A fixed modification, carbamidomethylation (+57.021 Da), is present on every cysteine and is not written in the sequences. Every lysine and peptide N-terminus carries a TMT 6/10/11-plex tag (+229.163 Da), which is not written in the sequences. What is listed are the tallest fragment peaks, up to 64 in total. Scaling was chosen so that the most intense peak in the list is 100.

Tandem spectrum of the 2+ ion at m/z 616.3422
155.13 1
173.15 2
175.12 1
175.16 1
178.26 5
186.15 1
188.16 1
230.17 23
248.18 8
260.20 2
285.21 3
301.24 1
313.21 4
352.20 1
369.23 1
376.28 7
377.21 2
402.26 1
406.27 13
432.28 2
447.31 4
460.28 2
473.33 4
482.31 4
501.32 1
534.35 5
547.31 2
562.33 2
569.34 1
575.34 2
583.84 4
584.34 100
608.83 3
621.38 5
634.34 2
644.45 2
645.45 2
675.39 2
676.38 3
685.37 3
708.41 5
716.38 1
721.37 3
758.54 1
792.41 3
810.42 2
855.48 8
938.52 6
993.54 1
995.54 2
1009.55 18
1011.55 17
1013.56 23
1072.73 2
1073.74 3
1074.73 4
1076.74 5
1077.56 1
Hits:
1) M[+15.9949]FSSSAK - strong
Modified residues: oxidation on M1
Molecular formula: C48[13C]8H92N10[15N]2O16S
Calculated monoisotopic mass: 1230.6684 Da
Share of listed intensity explained: 50%
Bonds covered: 6 of 6
Residues whose order the peaks leave open: none
Annotated peaks:
584.34  p-CH4SO²⁺
230.17  cleaved tag
855.48  y(6)
376.28  y(1)
708.41  y(5)
621.38  y(4)
534.35  y(3)
447.31  y(2)
792.41  b(6)-CH4SO
721.37  b(5)-CH4SO
460.28  b(2)-CH4SO
547.31  b(3)-CH4SO
377.21  b(1)
634.34  b(4)-CH4SO

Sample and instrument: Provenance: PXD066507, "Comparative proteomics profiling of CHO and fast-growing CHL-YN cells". This sample is of Cricetulus griseus origin. Sample details: tmt channels: CHO-K1-IgG cells, CHL-YN-IgG cells, lung tissue (triplicates); fraction: 24. Digestion: trypsin. The peptide ions were fragmented by HCD; the mass spectrometer was Orbitrap Fusion Lumos.